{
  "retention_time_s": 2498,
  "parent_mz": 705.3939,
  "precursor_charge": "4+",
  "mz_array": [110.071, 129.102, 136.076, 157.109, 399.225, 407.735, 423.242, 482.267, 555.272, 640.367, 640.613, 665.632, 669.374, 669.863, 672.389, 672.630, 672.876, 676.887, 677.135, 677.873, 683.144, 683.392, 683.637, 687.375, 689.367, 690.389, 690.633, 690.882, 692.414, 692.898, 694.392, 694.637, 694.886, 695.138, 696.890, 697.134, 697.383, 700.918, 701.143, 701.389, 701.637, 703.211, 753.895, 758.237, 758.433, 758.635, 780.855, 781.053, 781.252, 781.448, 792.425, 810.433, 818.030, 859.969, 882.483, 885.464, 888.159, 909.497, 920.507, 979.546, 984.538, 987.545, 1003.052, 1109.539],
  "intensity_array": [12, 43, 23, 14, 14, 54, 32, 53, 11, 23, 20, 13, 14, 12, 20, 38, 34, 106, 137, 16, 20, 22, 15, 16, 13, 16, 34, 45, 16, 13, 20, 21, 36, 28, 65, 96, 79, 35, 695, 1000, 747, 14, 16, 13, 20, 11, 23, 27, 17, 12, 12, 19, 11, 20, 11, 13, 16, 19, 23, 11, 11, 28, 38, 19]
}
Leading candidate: RYQLQRGVVVLAKSYNEQRIRQN, highly likely
Modifications: none
Molecular formula: C122H204N42O35
Theoretical neutral mass: 2817.5474 Da
Mass error: -0.3 ppm
Bonds covered: 9 of 22
Neutral mass: 2817.546 Da
Residues the ladder does not order: Y2-Q5, G7-V8, K13-E17, Q18-N23
Peak labels: 407.74 (y6^2+); 753.90 (y12^2+); 810.43 (y13^2+); 859.97 (y14^2+); 909.50 (y15^2+); 987.55 (y17^2+); 888.16 (y22^3+); 689.37 (b5); 423.24 (b6^2+); 692.41 (b12^2+); 1003.05 (b17^2+); 669.37 (y5-17); 399.23 (y6-17^2+); 885.46 (b7-17); 984.54 (b8-17); 701.14 (precursor-17^4+); 136.08 (imm(Y)); 701.39 (precursor-17^4+ 13C); 701.64 (precursor-17^4+ 13C2)

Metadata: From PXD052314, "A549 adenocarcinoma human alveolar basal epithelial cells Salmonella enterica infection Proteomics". The study covers Escherichia coli and Homo sapiens. Sample conditions: strain: A549; material: cells. No enzymatic digestion preceded the measurement of these peptides. Tandem mass spectra were obtained on Orbitrap Exploris 480 by means of HCD fragmentation.